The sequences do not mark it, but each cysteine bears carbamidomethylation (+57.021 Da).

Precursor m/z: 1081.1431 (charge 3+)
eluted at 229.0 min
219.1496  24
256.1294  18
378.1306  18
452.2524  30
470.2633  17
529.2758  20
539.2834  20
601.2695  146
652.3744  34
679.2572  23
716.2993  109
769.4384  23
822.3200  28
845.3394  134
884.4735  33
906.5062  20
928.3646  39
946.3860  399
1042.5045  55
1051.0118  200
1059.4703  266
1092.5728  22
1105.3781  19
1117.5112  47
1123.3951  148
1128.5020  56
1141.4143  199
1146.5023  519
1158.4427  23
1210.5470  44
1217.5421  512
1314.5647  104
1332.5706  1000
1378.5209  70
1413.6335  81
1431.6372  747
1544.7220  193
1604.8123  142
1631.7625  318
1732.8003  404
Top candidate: VFDDSDGSCSAPASLTSLVDASLTEDSSHDR
Match probability: 0.90
Mods: only the fixed ones | Mass error: +2.3 ppm | Share of listed intensity explained: 91% | Cleavages seen: 14 of 30 | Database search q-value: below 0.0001 | Residues the ladder does not order: V1-D6, G7-A11, P12-L15, S27-R31
Peak labels:
mz,ion
1332.57,y12
1431.64,y13
1146.50,y10
1217.54,y11
1732.80,y16
946.39,y8
1631.76,y15
1059.47,y9
1051.01,y20²⁺
1141.41,b11
1544.72,y14
1123.40,b11-H2O
601.27,y5
845.34,y7
716.30,y6
1314.56,y12-H2O
1413.63,y13-H2O
1378.52,b14-H2O
1128.50,y10-H2O
1042.50,y20-NH3²⁺
219.15,a2
679.26,b6
378.13,int. FDD
256.13,int. SAP
470.26,int. PASLT

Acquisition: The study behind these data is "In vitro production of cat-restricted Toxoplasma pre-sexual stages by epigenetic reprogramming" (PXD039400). Species listed for the study: Homo sapiens and Toxoplasma gondii RH. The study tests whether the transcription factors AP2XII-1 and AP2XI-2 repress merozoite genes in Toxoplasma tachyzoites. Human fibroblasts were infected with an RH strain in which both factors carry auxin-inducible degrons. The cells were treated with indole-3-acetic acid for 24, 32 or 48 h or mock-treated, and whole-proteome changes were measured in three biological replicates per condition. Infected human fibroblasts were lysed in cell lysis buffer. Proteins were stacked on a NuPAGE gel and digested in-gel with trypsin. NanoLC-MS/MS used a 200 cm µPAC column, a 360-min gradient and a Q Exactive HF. Sample details: strain: RH AP2XII-1 mAID / AP2XI-2 mAID; material: infected human foreskin fibroblast cells; genotype: AP2XII-1 and AP2XI-2 conditional double knockdown (auxin-inducible degron); treatment: indole-3-acetic acid (AP2 depletion); time: 48 h; medium: DMEM with 10% fetal bovine serum. The digest was prepared with trypsin. For these measurements the instrument was Q Exactive HF.